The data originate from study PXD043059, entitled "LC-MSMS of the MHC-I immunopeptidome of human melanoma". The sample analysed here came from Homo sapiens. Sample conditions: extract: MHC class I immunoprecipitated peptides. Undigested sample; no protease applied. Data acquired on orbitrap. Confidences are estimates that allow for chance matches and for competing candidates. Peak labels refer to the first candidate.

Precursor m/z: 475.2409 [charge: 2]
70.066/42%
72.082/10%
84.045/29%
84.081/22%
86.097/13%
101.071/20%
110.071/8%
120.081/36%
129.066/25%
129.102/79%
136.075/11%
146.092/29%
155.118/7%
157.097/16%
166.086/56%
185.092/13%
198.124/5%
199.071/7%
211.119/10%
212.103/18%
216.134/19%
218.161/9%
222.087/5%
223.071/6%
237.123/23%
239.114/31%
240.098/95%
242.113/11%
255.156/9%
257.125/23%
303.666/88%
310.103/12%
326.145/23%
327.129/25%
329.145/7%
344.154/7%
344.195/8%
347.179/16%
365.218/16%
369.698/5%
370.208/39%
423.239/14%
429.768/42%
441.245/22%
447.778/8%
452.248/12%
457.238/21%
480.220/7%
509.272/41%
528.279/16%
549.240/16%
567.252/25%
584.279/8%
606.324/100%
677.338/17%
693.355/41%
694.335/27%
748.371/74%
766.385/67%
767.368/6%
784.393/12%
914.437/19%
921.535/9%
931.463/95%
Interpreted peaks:
* 166.09 = y1+
* 237.12 = y2+
* 365.22 = y3+
* 452.25 = y4+
* 509.27 = y5+
* 606.32 = y6+
* 303.67 = y6++
* 693.36 = y7+
* 347.18 = y7++
* 257.13 = b2+
* 344.15 = b3+
* 784.39 = b8+
* 239.11 = b2-H2O+
* 240.10 = b2-NH3+
* 326.15 = b3-H2O+
* 327.13 = b3-NH3+
* 480.22 = b5-H2O+
* 567.25 = b6-H2O+
* 766.39 = b8-H2O+
* 767.37 = b8-NH3+
* 101.07 = a1+
* 157.10 = SP-CO internal
* 185.09 = SP internal
* 198.12 = SK-H2O internal
* 216.13 = SK internal
* 242.11 = SPG internal
* 329.15 = SPGS internal
* 344.20 = GSKA internal
* 370.21 = PGSK internal
* 441.25 = PGSKA internal
* 70.07 = imm. P
* 84.05 = imm. Q-NH3
* 84.08 = imm. K-NH3
* 120.08 = imm. F
Possible sequences:
  QQSPGSKAF - secure, 99%
Molecular formula: C41H64N12O14
Monoisotopic mass: 948.4665 Da
Precursor mass error: +0.8 ppm
Bonds covered: 7 of 8
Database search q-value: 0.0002
Protein: N-terminal EF-hand calcium-binding protein 3 (NECAB3, Q96P71)
Protein positions: 359-367
Organism: Homo sapiens
Measured neutral mass: 948.467 Da
Residues the ladder does not order: none